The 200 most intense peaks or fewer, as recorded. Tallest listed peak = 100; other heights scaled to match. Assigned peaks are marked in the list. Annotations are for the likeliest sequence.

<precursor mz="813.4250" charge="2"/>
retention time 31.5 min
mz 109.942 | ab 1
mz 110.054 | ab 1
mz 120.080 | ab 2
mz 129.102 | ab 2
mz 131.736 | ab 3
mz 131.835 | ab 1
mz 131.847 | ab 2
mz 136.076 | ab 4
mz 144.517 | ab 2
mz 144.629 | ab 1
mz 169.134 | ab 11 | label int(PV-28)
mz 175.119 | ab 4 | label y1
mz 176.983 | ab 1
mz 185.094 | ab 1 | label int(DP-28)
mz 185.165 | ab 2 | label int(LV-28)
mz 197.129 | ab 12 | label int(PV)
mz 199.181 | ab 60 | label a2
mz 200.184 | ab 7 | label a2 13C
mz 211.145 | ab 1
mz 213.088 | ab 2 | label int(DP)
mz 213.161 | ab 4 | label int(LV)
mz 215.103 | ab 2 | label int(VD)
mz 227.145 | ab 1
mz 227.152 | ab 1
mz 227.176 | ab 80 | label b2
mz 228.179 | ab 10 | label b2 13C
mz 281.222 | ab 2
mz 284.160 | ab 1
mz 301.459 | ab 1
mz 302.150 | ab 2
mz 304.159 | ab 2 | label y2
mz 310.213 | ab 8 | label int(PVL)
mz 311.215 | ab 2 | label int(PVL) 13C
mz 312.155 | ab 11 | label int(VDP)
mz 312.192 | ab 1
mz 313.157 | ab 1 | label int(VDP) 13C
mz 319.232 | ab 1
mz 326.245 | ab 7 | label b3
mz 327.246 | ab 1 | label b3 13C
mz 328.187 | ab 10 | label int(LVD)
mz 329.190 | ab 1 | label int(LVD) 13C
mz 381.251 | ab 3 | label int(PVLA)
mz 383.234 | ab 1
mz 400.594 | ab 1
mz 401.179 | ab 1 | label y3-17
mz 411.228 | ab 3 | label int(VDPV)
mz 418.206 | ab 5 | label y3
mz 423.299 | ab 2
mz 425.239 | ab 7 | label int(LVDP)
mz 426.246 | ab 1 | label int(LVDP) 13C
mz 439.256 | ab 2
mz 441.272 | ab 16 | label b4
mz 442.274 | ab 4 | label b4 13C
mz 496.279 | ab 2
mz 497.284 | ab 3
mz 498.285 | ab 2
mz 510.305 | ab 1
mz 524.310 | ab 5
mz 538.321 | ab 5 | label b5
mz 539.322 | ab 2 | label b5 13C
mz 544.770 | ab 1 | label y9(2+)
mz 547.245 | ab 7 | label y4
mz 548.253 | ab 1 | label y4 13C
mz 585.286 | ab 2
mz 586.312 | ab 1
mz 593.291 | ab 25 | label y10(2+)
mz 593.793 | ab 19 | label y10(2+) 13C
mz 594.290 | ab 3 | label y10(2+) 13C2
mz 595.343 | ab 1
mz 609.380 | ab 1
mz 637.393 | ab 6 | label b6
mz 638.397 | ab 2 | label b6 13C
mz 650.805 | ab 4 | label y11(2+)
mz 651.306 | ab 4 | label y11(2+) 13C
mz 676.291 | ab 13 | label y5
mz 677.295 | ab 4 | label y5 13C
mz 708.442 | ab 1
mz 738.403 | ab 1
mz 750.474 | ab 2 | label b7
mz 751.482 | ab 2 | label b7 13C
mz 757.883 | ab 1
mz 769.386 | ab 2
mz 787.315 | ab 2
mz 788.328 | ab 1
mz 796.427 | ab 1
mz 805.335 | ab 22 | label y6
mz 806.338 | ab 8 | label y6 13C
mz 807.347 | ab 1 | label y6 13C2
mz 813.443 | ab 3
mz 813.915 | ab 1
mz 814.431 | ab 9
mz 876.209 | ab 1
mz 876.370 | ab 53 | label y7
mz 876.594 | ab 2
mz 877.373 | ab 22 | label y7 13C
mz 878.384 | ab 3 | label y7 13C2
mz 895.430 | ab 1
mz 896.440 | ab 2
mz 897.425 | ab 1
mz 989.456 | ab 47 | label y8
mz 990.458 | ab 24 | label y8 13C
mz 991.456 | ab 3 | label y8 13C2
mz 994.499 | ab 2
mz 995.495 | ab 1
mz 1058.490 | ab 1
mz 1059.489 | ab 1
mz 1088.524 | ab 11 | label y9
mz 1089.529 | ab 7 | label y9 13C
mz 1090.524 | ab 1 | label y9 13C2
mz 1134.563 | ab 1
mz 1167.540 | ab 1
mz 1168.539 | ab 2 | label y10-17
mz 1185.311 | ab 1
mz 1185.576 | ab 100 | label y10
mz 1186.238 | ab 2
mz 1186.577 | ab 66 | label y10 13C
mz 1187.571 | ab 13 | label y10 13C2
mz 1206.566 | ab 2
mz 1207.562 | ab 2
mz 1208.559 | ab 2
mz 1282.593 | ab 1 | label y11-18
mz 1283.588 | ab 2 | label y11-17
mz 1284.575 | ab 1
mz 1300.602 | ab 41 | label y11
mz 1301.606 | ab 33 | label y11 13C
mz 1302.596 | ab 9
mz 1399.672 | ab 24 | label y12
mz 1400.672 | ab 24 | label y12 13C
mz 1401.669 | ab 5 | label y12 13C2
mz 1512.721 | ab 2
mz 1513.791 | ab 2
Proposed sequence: ILVDPVLAEEENER
Confidence: 99%
Formula: C70H116N18O26
Monoisotopic mass: 1624.8308 Da
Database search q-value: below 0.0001
From protein: C4-type zinc ribbon domain-containing protein (Celly_0593, F0RAN5)

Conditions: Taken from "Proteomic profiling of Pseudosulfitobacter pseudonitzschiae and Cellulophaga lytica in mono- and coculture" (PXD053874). The study covers Cellulophaga lytica and Pseudosulfitobacter pseudonitzschiae. Conditions of this sample: material: cells from agar colonies; medium: RMAR agar (1.2% agar). Digestion was done with trypsin. Instrument: Orbitrap Exploris 480; fragmentation: HCD.